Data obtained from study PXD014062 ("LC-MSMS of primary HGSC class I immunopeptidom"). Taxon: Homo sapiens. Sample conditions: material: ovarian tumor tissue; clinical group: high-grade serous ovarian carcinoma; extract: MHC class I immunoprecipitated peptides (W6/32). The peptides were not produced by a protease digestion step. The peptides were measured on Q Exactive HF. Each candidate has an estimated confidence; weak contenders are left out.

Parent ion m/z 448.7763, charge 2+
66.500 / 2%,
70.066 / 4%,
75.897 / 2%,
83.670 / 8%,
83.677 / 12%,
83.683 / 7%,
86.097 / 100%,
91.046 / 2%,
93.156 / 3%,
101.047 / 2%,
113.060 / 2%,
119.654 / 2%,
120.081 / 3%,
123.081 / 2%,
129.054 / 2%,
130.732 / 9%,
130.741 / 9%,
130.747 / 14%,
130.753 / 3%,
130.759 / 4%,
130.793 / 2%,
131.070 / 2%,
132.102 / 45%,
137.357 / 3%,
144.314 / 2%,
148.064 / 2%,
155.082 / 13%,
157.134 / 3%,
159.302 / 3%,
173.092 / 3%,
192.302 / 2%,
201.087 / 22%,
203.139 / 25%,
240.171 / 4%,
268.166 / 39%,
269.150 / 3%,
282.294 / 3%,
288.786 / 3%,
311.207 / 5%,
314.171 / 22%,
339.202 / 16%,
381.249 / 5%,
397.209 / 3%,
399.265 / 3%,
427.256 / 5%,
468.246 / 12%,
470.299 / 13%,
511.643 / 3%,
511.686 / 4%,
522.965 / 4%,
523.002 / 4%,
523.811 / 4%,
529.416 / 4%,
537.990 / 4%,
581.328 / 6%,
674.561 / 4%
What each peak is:
132.102,y1
203.139,y2
470.299,y5
201.087,b2
314.171,b3
427.256,b4
581.328,b6
173.092,a2
155.082,internal PG
268.166,internal IPG
339.202,internal PGLA
381.249,internal IIPG
70.066,Imm-P
86.097,Imm-L/I
Peptide call: EAIIPGLAL (0.98)
Mods: none
Monoisotopic mass: 895.5379 Da
Share of listed intensity explained: 64%
Cleavages seen: 6 of 8
Protein match: Paternally-expressed gene 3 protein (PEG3, Q9GZU2)
Species: Homo sapiens